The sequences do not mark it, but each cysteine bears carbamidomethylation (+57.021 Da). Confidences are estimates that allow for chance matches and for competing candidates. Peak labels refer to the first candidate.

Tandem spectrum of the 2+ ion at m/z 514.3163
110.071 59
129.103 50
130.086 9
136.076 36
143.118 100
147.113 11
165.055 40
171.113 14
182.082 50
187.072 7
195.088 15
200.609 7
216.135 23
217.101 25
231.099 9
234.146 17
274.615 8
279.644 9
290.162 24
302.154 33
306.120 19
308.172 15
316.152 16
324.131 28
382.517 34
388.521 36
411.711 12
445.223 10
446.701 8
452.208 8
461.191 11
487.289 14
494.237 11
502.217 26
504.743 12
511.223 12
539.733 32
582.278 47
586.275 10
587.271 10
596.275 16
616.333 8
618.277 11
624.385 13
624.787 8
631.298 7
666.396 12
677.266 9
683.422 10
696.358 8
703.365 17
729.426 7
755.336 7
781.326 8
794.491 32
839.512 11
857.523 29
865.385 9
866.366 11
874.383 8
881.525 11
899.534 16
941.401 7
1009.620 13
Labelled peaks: y1+ +K = 147.11, y2+ +S = 234.15, y7+ = 857.52, b2+ +GL = 171.11, b6+ = 666.40, b7+ +K = 794.49, b8+ +S = 881.53, y1-H2O+ = 129.10, y1-NH3+ = 130.09, y2-H2O+ = 216.14, y7-H2O+ = 839.51, a2+ = 143.12, int PRIEK = 624.39
Plausible peptides:
  GLPRIEKSK, very strong, 99%
Modifications: none
Precursor mass error: -0.5 ppm
Bond coverage: 4 of 8
From protein: Small ribosomal subunit protein uS15m (mrps-15, Q9NAP9)
Species: Caenorhabditis elegans
Measured neutral mass: 1026.618 Da
Stretches of unproven order: G1-L2, P3-E6

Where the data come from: The sample was taken from Caenorhabditis elegans. Sample details: strain: syp-4::ha(ie29); gfp::cosa-1(meIs8); genotype: HA-tagged SYP-4, GFP-tagged COSA-1; material: meiotic nuclei from germline; time: young adult (48 hours after L1); medium: peptone-enriched nematode growth medium with E. coli OP50; treatment: bait: anti-HA antibody (SYP-4::HA); extract: anti-HA immunoprecipitation, in-gel digestion. Cleaved with chymotrypsin.